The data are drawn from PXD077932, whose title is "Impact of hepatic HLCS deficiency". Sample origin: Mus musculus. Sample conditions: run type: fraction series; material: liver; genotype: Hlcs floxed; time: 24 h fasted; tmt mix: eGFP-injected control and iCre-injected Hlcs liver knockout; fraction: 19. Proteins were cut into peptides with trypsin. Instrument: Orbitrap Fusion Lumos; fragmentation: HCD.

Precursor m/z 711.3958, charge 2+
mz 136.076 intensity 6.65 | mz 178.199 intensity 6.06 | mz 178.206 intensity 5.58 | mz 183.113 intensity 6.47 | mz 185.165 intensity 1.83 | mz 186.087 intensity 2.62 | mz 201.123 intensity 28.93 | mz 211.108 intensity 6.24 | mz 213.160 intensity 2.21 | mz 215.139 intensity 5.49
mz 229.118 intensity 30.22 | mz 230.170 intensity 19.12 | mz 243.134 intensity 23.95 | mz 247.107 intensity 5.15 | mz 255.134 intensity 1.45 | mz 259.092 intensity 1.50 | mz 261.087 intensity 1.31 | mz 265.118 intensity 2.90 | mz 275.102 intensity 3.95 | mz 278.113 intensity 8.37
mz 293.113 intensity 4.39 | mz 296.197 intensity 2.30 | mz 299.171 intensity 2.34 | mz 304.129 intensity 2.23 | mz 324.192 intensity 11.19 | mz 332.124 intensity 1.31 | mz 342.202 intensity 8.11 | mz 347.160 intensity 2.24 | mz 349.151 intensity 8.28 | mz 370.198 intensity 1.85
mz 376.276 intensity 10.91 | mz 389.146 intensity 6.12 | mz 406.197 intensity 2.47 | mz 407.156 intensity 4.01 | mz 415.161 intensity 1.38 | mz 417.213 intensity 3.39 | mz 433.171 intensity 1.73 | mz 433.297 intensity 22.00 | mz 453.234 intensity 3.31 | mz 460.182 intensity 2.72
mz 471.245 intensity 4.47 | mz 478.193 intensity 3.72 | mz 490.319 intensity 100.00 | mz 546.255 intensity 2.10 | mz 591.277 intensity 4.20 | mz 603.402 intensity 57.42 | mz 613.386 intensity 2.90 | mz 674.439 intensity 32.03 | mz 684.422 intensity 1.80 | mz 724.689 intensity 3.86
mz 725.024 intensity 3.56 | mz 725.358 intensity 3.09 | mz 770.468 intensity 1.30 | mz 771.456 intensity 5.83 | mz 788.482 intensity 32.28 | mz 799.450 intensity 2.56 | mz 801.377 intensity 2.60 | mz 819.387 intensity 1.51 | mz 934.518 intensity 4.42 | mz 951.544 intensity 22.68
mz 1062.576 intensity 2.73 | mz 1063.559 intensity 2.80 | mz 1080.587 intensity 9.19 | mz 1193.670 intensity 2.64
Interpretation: EVLEYNALGGK(+229.16), 99%
Modified residues: a TMT 6/10/11-plex tag on K11 | Elemental formula: C61[13C]4H105N14[15N]O20 | Theoretical neutral mass: 1420.7765 Da | Precursor error: +0.4 ppm | Explained intensity: 88% | Bond coverage: 9 of 10 | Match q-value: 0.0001 | From protein: Farnesyl pyrophosphate synthase (Fdps, Q920E5) | Residues: 47-57 | Taxon: Mus musculus | Residues whose order the peaks leave open: E1-V2
Peak assignments: imm. Y = 136.076, internal-VL-CO = 185.165, internal-NA = 186.087, a2 = 201.123, b2-H2O = 211.108, internal-VL = 213.160, internal-LE-CO = 215.139, b2 = 229.118, tag ion = 230.170, internal-LE = 243.134, internal-EY-CO = 265.118, internal-EY-H2O = 275.102, internal-YN = 278.113, internal-EY = 293.113, internal-NAL = 299.171, b3-H2O = 324.192, b3 = 342.202, internal-YNA = 349.151, y1 = 376.276, internal-EYN-H2O = 389.146, internal-LEY = 406.197, internal-EYN = 407.156, y2 = 433.297, b4-H2O = 453.234, b4 = 471.245, internal-EYNA = 478.193, y3 = 490.319, y4 = 603.402, y5 = 674.439, y6-NH3 = 771.456, y6 = 788.482, b7-H2O = 801.377, b7 = 819.387, y7-NH3 = 934.518, y7 = 951.544, y8-H2O = 1062.576, y8-NH3 = 1063.559, y8 = 1080.587, y9 = 1193.670